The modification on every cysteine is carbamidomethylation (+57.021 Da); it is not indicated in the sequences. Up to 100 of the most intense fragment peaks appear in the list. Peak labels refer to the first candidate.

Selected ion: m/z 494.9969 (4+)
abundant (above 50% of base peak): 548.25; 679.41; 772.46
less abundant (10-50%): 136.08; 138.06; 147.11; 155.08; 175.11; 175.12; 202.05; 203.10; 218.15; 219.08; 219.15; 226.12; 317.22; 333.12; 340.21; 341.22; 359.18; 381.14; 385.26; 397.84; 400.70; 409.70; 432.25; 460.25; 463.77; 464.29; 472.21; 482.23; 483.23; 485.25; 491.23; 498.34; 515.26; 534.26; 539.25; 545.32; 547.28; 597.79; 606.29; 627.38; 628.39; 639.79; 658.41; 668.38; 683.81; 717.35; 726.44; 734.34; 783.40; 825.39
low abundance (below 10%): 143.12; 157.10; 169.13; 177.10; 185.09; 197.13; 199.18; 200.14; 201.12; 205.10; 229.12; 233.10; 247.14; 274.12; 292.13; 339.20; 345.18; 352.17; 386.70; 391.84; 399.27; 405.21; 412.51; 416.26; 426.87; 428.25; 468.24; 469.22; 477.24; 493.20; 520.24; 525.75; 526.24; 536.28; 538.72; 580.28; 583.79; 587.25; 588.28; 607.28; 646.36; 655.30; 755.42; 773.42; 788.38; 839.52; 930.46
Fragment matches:
mz,ion
147.11,y1 +K
218.15,y2 +A
317.22,y3 +V
464.29,y4 +F
668.38,y6 +GF
783.40,y7 +D
483.23,b3 +RYY
580.28,b4 +P
717.35,b5 +H
359.18,b5^2+
409.70,b6^2+ +T
491.23,b7^2+ +Y
548.25,b8^2+ +N
597.79,b9^2+ +V
655.30,b10^2+ +D
683.81,b11^2+ +G
200.14,y2-H2O
201.12,y2-NH3
400.70,b6-H2O^2+
482.23,b7-H2O^2+
539.25,b8-H2O^2+
352.17,int GFF
136.08,imm Y
Best candidate: RYYPHTYNVDGFFVAK
P(correct): 99%
Not ruled out: -
PTMs: none; Formula: C95H129N23O24; Share of listed intensity explained: 34%; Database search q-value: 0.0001; From protein: 25S rRNA (cytosine(2870)-C(5))-methyltransferase (NOP2, P40991); Species: Saccharomyces cerevisiae; Order taken from the database: R1-Y3

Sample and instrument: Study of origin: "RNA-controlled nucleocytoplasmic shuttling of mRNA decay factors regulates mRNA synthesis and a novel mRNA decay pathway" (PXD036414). Sampled organism(s): Saccharomyces cerevisiae. Conditions of this sample: treatment: anti-FLAG pull-down (bait Xrn1-FLAG); extract: SDS-PAGE in-gel tryptic digest. Protease used: trypsin. The instrument was Q Exactive, and the fragmentation method was HCD.